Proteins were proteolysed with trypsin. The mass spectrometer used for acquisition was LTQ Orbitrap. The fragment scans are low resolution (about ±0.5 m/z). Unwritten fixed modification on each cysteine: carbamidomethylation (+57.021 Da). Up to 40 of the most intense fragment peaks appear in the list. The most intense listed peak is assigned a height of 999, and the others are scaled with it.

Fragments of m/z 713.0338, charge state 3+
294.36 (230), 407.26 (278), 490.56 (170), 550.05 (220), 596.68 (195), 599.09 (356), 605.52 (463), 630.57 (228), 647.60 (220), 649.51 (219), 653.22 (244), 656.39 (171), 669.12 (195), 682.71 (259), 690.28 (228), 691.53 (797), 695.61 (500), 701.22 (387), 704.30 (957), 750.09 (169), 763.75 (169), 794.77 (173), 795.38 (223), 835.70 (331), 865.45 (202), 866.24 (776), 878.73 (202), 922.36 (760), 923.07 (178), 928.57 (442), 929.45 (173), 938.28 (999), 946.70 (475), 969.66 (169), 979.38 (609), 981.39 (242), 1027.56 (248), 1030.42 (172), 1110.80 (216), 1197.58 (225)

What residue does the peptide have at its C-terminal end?
Arginine [R].

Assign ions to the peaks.
y2 (294.36); y3 (407.26); y6 (649.51); y9 (979.38); y9++ (490.56); y10 (1110.80); y11++ (605.52); y13++ (690.28); y18++ (946.70); b6 (701.22); b9 (928.57); b10 (1027.56); b12++ (630.57); b17++ (866.24); b18++ (922.36); b9 iso1 (929.45)

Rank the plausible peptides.
MLLDPMGGIVMTNDGNAILR(+6.02)
Est. probability: 99%

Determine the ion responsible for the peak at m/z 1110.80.
m/z 1110.80 represents y10, namely the last 10 residues (MTNDGNAILR), charge 1+.

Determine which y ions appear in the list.
y2, y3, y6, y9, y10, y11, y13 and y18.

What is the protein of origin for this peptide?
T-complex protein 1 subunit gamma (Cct3, P80318), residues 49 to 68.

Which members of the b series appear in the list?
b6, b9, b10, b12, b17 and b18.